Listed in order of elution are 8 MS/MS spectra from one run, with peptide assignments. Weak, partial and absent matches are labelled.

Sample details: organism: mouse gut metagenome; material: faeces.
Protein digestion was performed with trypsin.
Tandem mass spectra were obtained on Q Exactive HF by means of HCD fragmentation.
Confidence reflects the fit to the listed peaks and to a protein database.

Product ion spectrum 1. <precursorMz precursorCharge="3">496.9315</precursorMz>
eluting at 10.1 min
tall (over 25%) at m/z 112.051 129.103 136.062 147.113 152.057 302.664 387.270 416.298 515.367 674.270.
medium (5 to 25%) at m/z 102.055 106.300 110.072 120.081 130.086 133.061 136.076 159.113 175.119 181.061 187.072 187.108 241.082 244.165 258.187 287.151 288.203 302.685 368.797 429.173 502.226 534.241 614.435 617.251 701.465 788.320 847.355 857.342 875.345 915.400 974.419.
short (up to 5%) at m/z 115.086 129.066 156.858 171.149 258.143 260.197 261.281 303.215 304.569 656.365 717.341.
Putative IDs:
  TRDEN[Deamidated]GNSVVLRK | near certain, 98%
Elemental formula: C60H105N21O23
Matched intensity: 51%
Backbone bonds with an ion: 9 of 12
Peak annotations:
- 147.113: y1
- 303.215: y2
- 416.298: y3
- 515.367: y4
- 258.187: y4^2
- 614.435: y5
- 701.465: y6
- 502.226: b4
- 617.251: b5
- 674.270: b6
- 788.320: b7
- 875.345: b8
- 974.419: b9
- 129.103: y1-H2O
- 130.086: y1-NH3
- 857.342: b8-H2O
- 429.173: b8-H2O^2
- 847.355: a8
- 159.113: SV-CO internal
- 187.108: SV internal
- 102.055: E immonium

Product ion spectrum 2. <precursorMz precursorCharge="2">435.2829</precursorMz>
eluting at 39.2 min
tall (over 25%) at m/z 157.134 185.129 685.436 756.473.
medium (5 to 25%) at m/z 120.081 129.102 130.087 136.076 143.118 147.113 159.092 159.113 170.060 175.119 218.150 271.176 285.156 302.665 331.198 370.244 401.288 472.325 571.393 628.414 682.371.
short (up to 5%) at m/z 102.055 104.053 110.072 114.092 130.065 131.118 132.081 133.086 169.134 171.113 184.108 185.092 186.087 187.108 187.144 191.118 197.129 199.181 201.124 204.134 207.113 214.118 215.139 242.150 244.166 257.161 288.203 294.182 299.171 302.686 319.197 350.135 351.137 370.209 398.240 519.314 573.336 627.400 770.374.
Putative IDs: no confident match

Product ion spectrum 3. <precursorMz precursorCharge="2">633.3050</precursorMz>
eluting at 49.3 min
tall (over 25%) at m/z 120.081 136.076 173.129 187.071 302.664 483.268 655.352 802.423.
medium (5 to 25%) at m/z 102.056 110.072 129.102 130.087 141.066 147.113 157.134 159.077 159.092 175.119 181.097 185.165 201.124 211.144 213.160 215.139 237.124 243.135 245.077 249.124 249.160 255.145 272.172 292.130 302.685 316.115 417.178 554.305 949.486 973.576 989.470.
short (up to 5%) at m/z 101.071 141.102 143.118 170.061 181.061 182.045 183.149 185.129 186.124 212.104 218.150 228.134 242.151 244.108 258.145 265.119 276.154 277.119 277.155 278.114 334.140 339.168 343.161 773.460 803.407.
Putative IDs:
  ADEFFTAPNPR at M+1 | near certain, 99%
Elemental formula: C57H81N15O18
Matched intensity: 34%
Backbone bonds with an ion: 8 of 10
Peak annotations:
- 175.119: y1
- 272.172: y2
- 483.268: y4
- 554.305: y5
- 655.352: y6
- 802.423: y7
- 949.486: y8
- 187.071: b2
- 316.115: b3
- 255.145: y2-NH3
- 159.077: a2
- 102.056: E immonium
- 120.081: F immonium

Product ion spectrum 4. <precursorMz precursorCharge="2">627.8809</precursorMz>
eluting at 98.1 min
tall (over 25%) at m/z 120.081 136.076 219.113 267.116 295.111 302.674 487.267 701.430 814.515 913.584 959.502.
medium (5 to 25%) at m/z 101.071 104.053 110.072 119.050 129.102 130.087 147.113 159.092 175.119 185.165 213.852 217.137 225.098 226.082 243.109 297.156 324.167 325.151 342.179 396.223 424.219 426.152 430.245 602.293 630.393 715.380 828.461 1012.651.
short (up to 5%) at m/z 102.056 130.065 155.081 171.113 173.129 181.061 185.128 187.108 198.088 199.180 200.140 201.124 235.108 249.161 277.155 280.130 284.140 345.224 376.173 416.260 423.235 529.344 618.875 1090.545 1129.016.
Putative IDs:
  QNVVLATIAGLR | likely, 75%
  another sequence or form | long shot, 25%
Peak annotations:
- 175.119: y1
- 345.224: y3
- 416.260: y4
- 529.344: y5
- 630.393: y6
- 701.430: y7
- 814.515: y8
- 913.584: y9
- 1012.651: y10
- 243.109: b2
- 342.179: b3
- 225.098: b2-H2O
- 226.082: b2-NH3
- 324.167: b3-H2O
- 325.151: b3-NH3
- 423.235: b4-H2O
- 424.219: b4-NH3
- 101.071: a1
- 618.875: prec-H2O^2

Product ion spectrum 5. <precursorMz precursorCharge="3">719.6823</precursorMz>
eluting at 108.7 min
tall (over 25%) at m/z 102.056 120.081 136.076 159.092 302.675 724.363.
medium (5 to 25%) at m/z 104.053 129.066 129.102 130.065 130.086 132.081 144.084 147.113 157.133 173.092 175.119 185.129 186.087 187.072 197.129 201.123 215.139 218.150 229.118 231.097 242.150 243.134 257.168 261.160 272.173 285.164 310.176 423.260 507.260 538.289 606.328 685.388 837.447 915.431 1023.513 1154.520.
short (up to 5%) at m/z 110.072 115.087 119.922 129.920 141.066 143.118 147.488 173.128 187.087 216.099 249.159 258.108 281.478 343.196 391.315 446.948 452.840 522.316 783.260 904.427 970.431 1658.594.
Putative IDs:
  LAGMTGTAETEAGELWDIYK at M+1 | very likely, 90%
Elemental formula: C95H146N22O33S
Matched intensity: 39%
Backbone bonds with an ion: 9 of 19
Peak annotations:
- 147.113: y1
- 310.176: y2
- 423.260: y3
- 538.289: y4
- 724.363: y5
- 837.447: y6
- 1023.513: y8
- 185.129: b2
- 242.150: b3
- 129.102: y1-H2O
- 130.086: y1-NH3
- 915.431: b10-H2O
- 157.133: a2
- 258.108: EAG internal
- 102.056: E immonium
- 104.053: M immonium
- 136.076: Y immonium
- 159.092: W immonium

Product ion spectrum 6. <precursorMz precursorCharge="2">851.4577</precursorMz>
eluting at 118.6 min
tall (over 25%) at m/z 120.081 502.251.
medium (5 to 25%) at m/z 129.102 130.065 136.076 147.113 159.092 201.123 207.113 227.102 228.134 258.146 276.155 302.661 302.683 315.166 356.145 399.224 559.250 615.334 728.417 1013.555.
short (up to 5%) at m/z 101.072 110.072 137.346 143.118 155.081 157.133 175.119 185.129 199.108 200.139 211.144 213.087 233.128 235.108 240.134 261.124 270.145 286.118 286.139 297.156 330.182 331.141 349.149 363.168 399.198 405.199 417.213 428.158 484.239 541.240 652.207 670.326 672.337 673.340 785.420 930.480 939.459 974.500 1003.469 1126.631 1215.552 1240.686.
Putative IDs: not identified

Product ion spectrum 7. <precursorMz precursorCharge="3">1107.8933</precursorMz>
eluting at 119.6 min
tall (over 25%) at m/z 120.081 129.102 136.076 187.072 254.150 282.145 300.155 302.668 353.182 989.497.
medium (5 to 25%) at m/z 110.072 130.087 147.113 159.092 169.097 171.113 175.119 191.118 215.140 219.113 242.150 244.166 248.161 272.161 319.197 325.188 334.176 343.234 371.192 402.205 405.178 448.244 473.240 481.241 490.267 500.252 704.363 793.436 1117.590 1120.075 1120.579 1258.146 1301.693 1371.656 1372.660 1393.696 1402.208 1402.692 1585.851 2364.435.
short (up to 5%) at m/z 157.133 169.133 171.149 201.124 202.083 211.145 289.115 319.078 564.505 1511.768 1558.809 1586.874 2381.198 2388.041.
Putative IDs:
  EGIAFSNSYINYQFTGLNAIKPEMIAEATK at M+1 | likely, 70%
  EGIAFSN[Deamidated]SYINYQFTGLNAIKPEMIAEATK | long shot, 20%
Deamidation and a 13C precursor both add about 1 Da.
Peak annotations (first sequence):
- 147.113: y1
- 248.161: y2
- 319.197: y3
- 448.244: y4
- 989.497: y9
- 1117.590: y10
- 1585.851: y15
- 793.436: y15^2
- 1120.075: y20^2
- 1258.146: y22^2
- 1402.208: y25^2
- 187.072: b2
- 300.155: b3
- 371.192: b4
- 129.102: y1-H2O
- 130.087: y1-NH3
- 1393.696: y25-NH3^2
- 1558.809: y28-H2O^2
- 282.145: b3-H2O
- 353.182: b4-H2O
- 500.252: b5-H2O
- 272.161: a3
- 171.113: GI internal
- 191.118: AF-CO internal
- 202.083: SN internal
- 219.113: AF internal
- 242.150: GIA internal
- 289.115: SNS internal
- 120.081: F immonium
- 136.076: Y immonium
- 1120.579: y20^2 M+1

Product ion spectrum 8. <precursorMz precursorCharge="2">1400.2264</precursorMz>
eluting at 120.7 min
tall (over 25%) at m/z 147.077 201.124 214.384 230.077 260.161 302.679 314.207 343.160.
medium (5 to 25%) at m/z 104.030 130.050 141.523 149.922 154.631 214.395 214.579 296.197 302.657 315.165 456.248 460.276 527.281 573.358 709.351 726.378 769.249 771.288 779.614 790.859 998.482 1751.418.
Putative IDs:
  NN[Deamidated]ILAQAGQSMLAQANQSTQGVLSLLQ | toss-up, 55%
  N[Deamidated]NILAQAGQSMLAQANQSTQGVLSLLQ | long shot, 30%
Same sequence; the site is what is uncertain.
Peak annotations (first sequence):
- 147.077: y1
- 260.161: y2
- 460.276: y4
- 573.358: y5
- 230.077: b2
- 343.160: b3
- 456.248: b4
- 527.281: b5
- 726.378: b7
- 998.482: b10
- 130.050: y1-NH3
- 709.351: b7-NH3
- 315.165: a3
- 201.124: LS internal
- 296.197: LSL-H2O internal
- 314.207: LSL internal